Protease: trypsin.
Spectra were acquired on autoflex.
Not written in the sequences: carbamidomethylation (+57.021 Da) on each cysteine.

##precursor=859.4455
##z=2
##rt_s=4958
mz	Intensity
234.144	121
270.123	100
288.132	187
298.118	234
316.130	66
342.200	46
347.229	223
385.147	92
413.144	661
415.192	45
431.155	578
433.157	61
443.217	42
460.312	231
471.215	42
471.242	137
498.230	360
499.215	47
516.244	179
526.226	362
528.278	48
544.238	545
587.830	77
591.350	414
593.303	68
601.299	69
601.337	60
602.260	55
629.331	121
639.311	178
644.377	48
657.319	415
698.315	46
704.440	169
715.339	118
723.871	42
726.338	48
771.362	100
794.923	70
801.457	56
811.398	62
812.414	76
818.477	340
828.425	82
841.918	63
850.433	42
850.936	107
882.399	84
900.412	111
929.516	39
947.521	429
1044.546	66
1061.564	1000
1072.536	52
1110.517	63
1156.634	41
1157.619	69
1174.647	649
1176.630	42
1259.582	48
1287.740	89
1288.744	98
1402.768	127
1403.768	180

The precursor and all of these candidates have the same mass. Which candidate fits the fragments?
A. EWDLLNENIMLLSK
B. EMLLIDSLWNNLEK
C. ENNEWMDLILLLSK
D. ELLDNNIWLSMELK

Candidate A, EWDLLNENIMLLSK. Matched b and y ions per candidate: 20 for A, 1 for B, 4 for C and 3 for D.

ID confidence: firm, 99%
Peak annotations:
1061.56 → y9
413.14 → b3-H2O
1174.65 → y10
431.16 → b3
544.24 → b4
947.52 → y8
657.32 → b5
591.35 → y5
526.23 → b4-H2O
818.48 → y7
298.12 → b2-H2O
460.31 → y4
347.23 → y3
288.13 → a2
1403.77 → y12 M+1
516.24 → a4
639.31 → b5-H2O
704.44 → y6
1402.77 → y12
234.14 → y2
629.33 → a5
900.41 → b7
850.94 → parent-NH3++
771.36 → b6
1288.74 → y11 M+1
1287.74 → y11
882.40 → b7-H2O
587.83 → y10++
794.92 → y13++
1157.62 → y10-NH3
316.13 → b2
1044.55 → y9-NH3
1110.52 → b9-NH3
801.46 → y7-NH3
644.38 → y11++
528.28 → int. WDLL
342.20 → int. DLL
471.22 → int. LNEN
850.43 → parent-H2O++
1156.63 → y10-H2O
929.52 → y8-H2O